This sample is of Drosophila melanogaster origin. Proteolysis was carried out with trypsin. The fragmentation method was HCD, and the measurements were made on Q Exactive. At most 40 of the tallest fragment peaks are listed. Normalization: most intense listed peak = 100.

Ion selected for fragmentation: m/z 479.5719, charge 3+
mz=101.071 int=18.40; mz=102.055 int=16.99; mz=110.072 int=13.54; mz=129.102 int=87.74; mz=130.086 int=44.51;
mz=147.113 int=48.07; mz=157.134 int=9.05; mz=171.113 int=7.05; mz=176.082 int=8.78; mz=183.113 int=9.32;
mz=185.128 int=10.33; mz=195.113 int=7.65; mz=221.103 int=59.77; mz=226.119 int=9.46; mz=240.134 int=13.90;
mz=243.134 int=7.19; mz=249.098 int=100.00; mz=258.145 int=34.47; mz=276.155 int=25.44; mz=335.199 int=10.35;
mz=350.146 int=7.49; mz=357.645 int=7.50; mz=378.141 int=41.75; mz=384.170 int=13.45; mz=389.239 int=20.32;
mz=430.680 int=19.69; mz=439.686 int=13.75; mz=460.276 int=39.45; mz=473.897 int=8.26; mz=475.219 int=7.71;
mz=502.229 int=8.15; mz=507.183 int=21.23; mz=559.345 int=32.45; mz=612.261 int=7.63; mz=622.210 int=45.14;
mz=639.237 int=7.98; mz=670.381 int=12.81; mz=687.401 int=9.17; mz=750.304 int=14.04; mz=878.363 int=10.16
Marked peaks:
147.11 y1 +K
276.16 y2 +E
389.24 y3 +L
460.28 y4 +A
559.35 y5 +V
687.40 y6 +Q
249.10 b2 +[Gln->pyro-Glu]-QH
378.14 b3 +E
507.18 b4 +E
622.21 b5 +D
750.30 b6 +K
878.36 b7 +Q
439.69 b7++
129.10 y1-H2O
130.09 y1-NH3
258.15 y2-H2O
670.38 y6-NH3
335.20 y6-H2O++
430.68 b7-H2O++
221.10 a2
350.15 a3
473.90 p-NH3+++
157.13 internal-AL-CO
171.11 internal-VA
185.13 internal-AL
243.13 internal-LE
101.07 imm Q
102.06 imm E
110.07 imm H
Proposed peptide: [Gln->pyro-Glu]-QHEEDKQVALEK
Estimated confidence: confident, 99%
Elemental formula: C61H97N17O23
Error: -0.3 ppm
Bonds covered: 10 of 11
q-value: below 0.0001